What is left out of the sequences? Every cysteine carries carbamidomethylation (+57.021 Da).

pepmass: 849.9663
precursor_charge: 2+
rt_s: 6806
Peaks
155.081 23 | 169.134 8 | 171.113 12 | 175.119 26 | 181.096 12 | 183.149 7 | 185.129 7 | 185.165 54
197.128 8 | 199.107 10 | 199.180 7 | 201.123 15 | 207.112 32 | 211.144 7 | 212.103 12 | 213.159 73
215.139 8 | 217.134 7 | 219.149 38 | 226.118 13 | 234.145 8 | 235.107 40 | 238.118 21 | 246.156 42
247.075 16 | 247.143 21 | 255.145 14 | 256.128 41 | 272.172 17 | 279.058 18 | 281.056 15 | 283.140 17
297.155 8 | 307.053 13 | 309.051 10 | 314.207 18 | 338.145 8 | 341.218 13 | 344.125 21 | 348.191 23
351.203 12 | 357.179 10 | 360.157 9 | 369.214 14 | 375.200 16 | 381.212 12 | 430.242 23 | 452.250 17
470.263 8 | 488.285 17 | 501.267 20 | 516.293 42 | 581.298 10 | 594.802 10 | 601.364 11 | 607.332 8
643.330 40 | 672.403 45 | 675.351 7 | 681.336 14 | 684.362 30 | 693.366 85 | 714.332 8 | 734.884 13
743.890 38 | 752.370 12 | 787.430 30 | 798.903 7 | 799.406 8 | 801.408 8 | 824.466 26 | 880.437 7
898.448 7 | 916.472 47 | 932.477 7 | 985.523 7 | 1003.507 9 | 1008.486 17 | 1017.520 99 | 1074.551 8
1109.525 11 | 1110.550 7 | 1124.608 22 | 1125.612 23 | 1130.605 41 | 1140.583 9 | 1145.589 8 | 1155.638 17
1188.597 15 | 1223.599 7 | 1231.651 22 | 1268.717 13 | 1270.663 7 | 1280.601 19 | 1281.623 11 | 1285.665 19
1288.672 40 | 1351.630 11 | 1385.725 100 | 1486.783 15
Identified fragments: y(1) +R = 175.119; y(2) +A = 246.156; y(3) +E = 375.200; y(4) +L = 488.285; y(5) +L = 601.364; y(6) +A = 672.403; y(7) +D = 787.430; y(8) +E = 916.472; y(9) +T = 1017.520; y(10) +L = 1130.605; y(11) +T = 1231.651; y(12) +G = 1288.672; y(13) +P = 1385.725; y(13)^2+ = 693.366; y(14) +T = 1486.783; y(14)^2+ = 743.890; b(2) +LV = 213.159; b(3) +T = 314.207; y(12)-H2O = 1270.663; y(13)-H2O^2+ = 684.362; y(14)-H2O^2+ = 734.884; a(2) = 185.165; int PG = 155.081; int TP-CO = 171.113; int TP-H2O = 181.096; int AL = 185.129; int TL-H2O = 197.128; int TP = 199.107; int VT = 201.123; int TL = 215.139; int TPG-H2O = 238.118; int TPG = 256.128; int TPGT = 357.179; int PGTL = 369.214; int PGTLT = 470.263
Best candidate: LVTPGTLTEDALLEAR
Estimated probability: 0.99
Modified residues: none | Elemental formula: C74H127N19O26 | Theoretical neutral mass: 1697.9200 Da | Intensity explained: 53% | Backbone bonds with an ion: 14 of 15 | Order not shown by the fragments: L1-V2

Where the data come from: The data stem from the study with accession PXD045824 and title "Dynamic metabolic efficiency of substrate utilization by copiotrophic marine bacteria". Organisms in this study: Alteromonas macleodii and Ruegeria pomeroyi DSS-3. Conditions of this sample: strain: DSS-3; material: cells; medium: acetate. enzyme=trypsin. What were the spectra measured on? Orbitrap Fusion.